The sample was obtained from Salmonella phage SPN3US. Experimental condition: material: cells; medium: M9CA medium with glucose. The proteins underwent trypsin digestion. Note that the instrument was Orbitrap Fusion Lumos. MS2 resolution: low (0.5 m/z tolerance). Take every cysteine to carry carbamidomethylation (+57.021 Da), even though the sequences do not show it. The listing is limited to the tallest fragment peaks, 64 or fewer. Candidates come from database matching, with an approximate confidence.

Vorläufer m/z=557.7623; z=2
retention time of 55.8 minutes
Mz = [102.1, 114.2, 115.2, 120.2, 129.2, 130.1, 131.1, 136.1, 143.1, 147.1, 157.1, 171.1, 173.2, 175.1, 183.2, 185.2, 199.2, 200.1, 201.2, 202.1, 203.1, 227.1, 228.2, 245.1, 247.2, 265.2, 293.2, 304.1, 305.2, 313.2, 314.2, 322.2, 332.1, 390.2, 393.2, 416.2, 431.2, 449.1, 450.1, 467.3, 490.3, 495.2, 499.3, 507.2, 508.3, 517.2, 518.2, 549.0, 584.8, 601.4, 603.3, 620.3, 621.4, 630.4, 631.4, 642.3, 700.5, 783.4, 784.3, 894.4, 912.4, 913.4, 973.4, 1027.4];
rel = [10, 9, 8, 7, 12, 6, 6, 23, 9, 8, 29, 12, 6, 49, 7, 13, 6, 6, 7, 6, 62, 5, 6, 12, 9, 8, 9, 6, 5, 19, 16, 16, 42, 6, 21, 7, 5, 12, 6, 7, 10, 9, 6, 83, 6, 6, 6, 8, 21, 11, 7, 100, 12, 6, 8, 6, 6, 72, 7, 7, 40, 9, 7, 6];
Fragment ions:
620.3  y5
507.2  y4
783.4  y6
203.1  b2
175.1  y1
332.1  b3
912.4  y7
157.1  y1-H2O
136.1  Y immonium
393.2  y3
322.2  y2
185.2  b2-H2O
621.4  y5 13C
490.3  y4-NH3
495.2  b4
913.4  y7 13C
549.0  parent-H2O++
894.4  y7-H2O
784.3  y6 13C
467.3  a4
603.3  y5-NH3
120.2  F immonium
508.3  y4 13C
1027.4  y8
First choice: SN[Deamidated]EYLNAFR (confidence 99%)
PTMs: deamidation on N2; Formula: C49H71N13O17; Theoretical neutral mass: 1113.5091 Da; Error: +0.9 ppm; Share of listed intensity explained: 66%; Protein: Uncharacterized protein (SPN3US_0022, G5DEB5); Position in protein: 73-81; Neutral mass: 1113.510 Da; Stretches of unproven order: none